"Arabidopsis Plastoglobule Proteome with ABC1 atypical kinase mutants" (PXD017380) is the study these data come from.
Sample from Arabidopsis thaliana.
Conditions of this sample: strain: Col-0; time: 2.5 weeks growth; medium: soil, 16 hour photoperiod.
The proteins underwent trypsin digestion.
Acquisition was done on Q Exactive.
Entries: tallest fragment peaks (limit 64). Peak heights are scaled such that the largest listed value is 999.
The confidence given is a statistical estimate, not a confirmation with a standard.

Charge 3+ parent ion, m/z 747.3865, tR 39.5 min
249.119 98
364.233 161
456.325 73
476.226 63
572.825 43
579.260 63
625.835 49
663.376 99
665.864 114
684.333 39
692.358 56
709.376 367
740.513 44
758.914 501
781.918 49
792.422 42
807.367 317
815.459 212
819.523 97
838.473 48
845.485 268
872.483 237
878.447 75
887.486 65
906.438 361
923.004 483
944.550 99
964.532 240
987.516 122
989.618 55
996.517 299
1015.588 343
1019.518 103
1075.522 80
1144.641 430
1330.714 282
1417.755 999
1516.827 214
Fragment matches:
845.485 → y8
944.550 → y9 +V
1015.588 → y10 +A
1144.641 → y11 +E
572.825 → y11++
1330.714 → y12 +W
665.864 → y12++
1417.755 → y13 +S
709.376 → y13++
1516.827 → y14 +V
758.914 → y14++
815.459 → y15++ +L
872.483 → y16++ +N
923.004 → y17++ +T
996.517 → y18++ +M[Oxidation]
249.119 → b2 +TF
987.516 → y18-H2O++
First choice: TFM[Oxidation]TNLVSWEAVSARLEAAK
Chance of being right: 99%
Chemical formula: C99H158N26O31S | Calculated mass: 2239.1307 Da | Mass error: +3.1 ppm | Backbone bonds with an ion: 11 of 19 | Precursor neutral mass: 2239.138 Da | Order taken from the database: T1-F2, S13-K20